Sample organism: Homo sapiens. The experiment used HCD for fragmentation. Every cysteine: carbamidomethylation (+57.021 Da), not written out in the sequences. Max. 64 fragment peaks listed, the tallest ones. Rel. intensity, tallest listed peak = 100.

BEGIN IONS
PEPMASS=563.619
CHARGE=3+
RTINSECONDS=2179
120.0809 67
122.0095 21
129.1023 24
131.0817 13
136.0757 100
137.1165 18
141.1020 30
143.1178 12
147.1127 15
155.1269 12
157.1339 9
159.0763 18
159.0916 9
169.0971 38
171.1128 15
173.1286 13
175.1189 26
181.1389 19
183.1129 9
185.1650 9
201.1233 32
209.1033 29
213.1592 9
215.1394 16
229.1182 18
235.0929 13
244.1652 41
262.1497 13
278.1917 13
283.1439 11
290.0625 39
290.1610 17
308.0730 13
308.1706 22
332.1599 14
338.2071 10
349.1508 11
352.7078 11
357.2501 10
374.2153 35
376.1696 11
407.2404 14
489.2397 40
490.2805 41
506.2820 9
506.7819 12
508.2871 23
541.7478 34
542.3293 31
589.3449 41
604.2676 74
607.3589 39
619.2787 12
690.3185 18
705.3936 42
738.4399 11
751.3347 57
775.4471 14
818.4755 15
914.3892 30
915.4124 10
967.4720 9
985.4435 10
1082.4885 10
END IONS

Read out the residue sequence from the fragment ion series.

Since the precursor at m/z 563.619 has charge 3+, its neutral mass is 1687.835 Da.

The y ions, taken from the C-terminus, build up from water plus a proton (19.018):
y1 175.1189: +156.1011 = R
y3 374.2153: +199.0964 = possibly A + Q (order not shown)
y4 489.2397: +115.0244 = D
y5 604.2676: +115.0279 = tentatively D
y6 751.3347: +147.0671 = F
y7 914.3892: +163.0545 = Y
y8 985.4435: +71.0543 = A
y9 1082.4885: +97.0450 = P
Gap from the last y ion to MH+: 606.35 = an open gap

b series read N-terminus first; origin at a proton (1.007):
b2 209.1033: +208.0960 = possibly A + H (order not shown)
b3 308.1706: +99.0673 = V
b4 407.2404: +99.0698 = V
b5 508.2871: +101.0467 = T
b6 607.3589: +99.0718 = V
b8 775.4471: +168.0882 = possibly A + P (order not shown)

From these steps alone: {208.0960}VVTVPAYF{115.0279}D{199.0964}R.

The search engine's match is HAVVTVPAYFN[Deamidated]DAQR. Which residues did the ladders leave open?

The gap of 208.0960 is HA, calculated 208.096.
The gap of 115.0279 is N[Deamidated], calculated 115.027.
The gap of 199.0964 is AQ, calculated 199.096.
The peptide's calculated mass is 1687.832 Da.

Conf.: 99%
What each peak is: 136.0757 [immonium Y] | 604.2676 [y5] | 120.0809 [immonium F] | 751.3347 [y6] | 490.2805 [b5-H2O] | 589.3449 [b6-H2O] | 489.2397 [y4] | 607.3589 [b6] | 169.0971 [internal PA] | 374.2153 [y3] | 541.7478 [y9++] | 201.1233 [internal VT] | 914.3892 [y7] | 141.1020 [internal PA-CO] | 209.1033 [b2] | 175.1189 [y1] | 508.2871 [b5] | 308.1706 [b3] | 290.1610 [b3-H2O] | 171.1128 [internal AV] | 775.4471 [b8] | 407.2404 [b4] | 332.1599 [internal PAY] | 173.1286 [internal VT-CO] | 143.1178 [internal AV-CO] | 352.7078 [b7++] | 376.1696 [y6++] | 1082.4885 [y9] | 985.4435 [y8] | 183.1129 [internal VT-H2O]